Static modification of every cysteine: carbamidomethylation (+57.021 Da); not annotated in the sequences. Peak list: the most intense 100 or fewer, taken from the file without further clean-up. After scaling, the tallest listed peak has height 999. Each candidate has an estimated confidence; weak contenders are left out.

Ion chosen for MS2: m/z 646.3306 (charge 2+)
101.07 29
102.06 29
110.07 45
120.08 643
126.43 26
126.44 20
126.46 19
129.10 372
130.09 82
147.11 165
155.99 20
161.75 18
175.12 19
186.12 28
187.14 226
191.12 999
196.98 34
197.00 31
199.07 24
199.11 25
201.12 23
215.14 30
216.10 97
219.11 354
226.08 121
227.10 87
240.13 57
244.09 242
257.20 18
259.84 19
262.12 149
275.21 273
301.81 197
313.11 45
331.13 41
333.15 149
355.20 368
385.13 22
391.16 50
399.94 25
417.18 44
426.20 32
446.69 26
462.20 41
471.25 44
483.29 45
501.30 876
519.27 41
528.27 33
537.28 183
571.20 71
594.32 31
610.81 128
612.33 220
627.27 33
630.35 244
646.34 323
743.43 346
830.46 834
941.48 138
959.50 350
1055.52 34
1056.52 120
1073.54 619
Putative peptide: AFNESIEPEKK
Match confidence: confident
Next best: none
Mods: none
Molecular formula: C57H90N14O20
Theoretical neutral mass: 1290.6456 Da
Share of listed intensity explained: 83%
Organism: Sordaria macrospora
Precursor neutral mass: 1290.647 Da
Order not fixed by the main ion series: P8-E9
Ions assigned: 191.12 is a2 | 501.30 is y4 | 830.46 is y7 | 120.08 is imm(F) | 1073.54 is y9 | 129.10 is y1-H2O | 355.20 is int. PEK | 219.11 is b2 | 959.50 is y8 | 743.43 is y6 | 275.21 is y2 | 630.35 is y5 | 244.09 is int. NE | 612.33 is y5-H2O | 537.28 is y9^2 | 147.11 is y1 | 262.12 is int. FN | 333.15 is b3 | 610.81 is y10^2 | 226.08 is int. NE-H2O | 1056.52 is y9-NH3 | 216.10 is int. NE-CO | 227.10 is int. EP | 130.09 is y1-NH3 | 391.16 is int. FNE | 483.29 is y4-H2O | 313.11 is int. NES-H2O | 331.13 is int. NES | 462.20 is b4 | 528.27 is y9-H2O^2 | 102.06 is imm(E) | 199.11 is int. EP-CO | 201.12 is int. SI | 257.20 is y2-H2O

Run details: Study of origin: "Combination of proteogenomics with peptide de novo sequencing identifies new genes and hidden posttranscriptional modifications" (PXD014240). The sample was taken from Sordaria macrospora. Sample conditions: strain: R19027 (wild type); genotype: wild type; genome: PRJNA391581; material: mycelium; time: 7 days; medium: BMM liquid medium; method: trypsin digestion, pH 8. Protease: trypsin.